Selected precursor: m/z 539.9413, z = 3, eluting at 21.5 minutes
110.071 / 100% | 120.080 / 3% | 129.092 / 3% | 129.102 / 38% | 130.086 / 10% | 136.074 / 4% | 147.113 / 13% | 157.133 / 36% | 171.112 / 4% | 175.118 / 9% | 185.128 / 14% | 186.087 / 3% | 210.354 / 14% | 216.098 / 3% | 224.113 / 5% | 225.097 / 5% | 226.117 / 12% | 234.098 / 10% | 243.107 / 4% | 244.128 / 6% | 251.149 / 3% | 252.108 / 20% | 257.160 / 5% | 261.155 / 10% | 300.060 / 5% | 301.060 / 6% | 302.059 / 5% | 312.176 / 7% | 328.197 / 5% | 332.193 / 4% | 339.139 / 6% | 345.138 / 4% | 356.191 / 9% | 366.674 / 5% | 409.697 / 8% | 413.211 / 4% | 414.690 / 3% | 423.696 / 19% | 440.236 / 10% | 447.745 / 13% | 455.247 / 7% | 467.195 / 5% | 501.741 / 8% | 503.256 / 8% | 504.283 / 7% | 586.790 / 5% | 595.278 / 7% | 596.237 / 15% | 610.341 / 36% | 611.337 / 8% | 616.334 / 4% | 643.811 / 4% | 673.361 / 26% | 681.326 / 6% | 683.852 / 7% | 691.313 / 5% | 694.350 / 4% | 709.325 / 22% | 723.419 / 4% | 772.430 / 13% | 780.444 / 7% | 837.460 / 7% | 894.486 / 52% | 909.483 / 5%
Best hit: GGHSGAEIHVGLGNANK 99%
Formula: C67H108N24O23
Matched intensity: 57%
Bonds covered: 13 of 16
Observed mass: 1616.802 Da
Order not shown by the fragments: G1-H3, G5-A6
Interpreted peaks:
imm. H	110.071
y1-H2O	129.102
y1-NH3	130.086
y1	147.113
int. GL	171.112
int. NA	186.087
int. SGA	216.098
a3	224.113
b6-H2O²⁺	225.097
b3-H2O	234.098
int. GNA	243.107
y2-NH3	244.128
int. IH	251.149
b3	252.108
y2	261.155
y3	332.193
b4	339.139
int. SGAE	345.138
b9-H2O²⁺	414.690
b9²⁺	423.696
y9²⁺	455.247
b6	467.195
b11²⁺	501.741
y5	503.256
b13²⁺	586.790
b7	596.237
y6	616.334
b14²⁺	643.811
y7	673.361
a8	681.326
y14²⁺	683.852
b8-H2O	691.313
b8	709.325
y8	772.430
y9	909.483
Further peaks fit a co-eluting peptide: ALGGGIAVQHR (2+, m/z 539.81): y1 175.118, b2 185.128, y2 312.176, b5 356.191, y3 440.236, y5 610.341, y6 723.419, y7 780.444, y8 837.460, y9 894.486

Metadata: Proteins were proteolysed with trypsin. MS used: Q Exactive HF.